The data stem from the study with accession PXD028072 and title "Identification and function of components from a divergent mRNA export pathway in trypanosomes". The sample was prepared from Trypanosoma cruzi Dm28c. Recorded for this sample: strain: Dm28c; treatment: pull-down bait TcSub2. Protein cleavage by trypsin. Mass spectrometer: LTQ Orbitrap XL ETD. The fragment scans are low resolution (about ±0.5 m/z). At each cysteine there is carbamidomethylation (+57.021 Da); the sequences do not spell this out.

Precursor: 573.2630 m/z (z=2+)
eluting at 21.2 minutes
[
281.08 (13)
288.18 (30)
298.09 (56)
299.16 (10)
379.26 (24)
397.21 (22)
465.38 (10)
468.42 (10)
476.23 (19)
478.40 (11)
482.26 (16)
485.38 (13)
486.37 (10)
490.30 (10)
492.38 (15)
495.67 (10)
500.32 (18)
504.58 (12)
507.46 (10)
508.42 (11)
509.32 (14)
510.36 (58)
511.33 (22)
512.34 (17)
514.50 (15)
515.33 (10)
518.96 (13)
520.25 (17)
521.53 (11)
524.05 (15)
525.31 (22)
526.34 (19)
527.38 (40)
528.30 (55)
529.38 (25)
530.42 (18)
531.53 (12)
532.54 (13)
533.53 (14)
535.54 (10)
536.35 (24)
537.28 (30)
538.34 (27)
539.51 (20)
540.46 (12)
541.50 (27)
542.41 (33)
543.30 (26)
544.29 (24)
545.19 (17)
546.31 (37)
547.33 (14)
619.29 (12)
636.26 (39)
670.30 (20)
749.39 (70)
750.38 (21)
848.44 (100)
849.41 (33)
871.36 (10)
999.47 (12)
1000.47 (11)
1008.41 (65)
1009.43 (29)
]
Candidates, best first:
1. HCVICSNQK, almost certain, 99%
Cleavages seen: 7 of 8; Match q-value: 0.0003; Organism: Trypanosoma cruzi; Measured neutral mass: 1144.511 Da; Order not fixed by the main ion series: S6-N7
Peaks accounted for: y4 = 476.23, y5 = 636.26, y6 = 749.39, y7 = 848.44, y8 = 1008.41, b2 = 298.09, b3 = 397.21, b4 = 510.36, b5 = 670.30, b7 = 871.36, b8 = 999.47, y5-NH3 = 619.29, b4 isotope = 511.33, y6 isotope = 750.38, y7 isotope = 849.41, y8 isotope = 1009.43